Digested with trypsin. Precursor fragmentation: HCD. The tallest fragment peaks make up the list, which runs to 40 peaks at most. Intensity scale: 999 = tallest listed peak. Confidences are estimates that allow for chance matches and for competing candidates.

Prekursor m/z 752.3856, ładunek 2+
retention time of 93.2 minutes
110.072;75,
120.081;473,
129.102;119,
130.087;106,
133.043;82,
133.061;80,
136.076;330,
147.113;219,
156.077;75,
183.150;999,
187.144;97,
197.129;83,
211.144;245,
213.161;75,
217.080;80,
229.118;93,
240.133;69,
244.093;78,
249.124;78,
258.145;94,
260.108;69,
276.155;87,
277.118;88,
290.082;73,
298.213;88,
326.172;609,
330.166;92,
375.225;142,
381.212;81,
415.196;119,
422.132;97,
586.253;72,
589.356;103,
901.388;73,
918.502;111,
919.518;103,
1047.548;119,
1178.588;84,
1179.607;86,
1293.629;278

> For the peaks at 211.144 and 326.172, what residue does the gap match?
Observed difference: 115.028. Matching residue: aspartate (D). Residue mass: 115.027.

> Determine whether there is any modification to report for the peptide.
The answer is no.

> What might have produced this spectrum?
PIDMETIDTLVEK
Reliability: firm

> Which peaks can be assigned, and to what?
y1 at 147.113 | y2 at 276.155 | y3 at 375.225 | y5 at 589.356 | y8 at 918.502 | y9 at 1047.548 | y10 at 1178.588 | y11 at 1293.629 | b2 at 211.144 | b3 at 326.172 | b5 at 586.253 | y1-H2O at 129.102 | y1-NH3 at 130.087 | y2-H2O at 258.145 | a2 at 183.150 | LV internal at 213.161 | DT internal at 217.080 | ID internal at 229.118 | TID internal at 330.166

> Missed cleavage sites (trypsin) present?
Count: 0.

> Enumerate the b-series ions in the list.
b2, b3 and b5.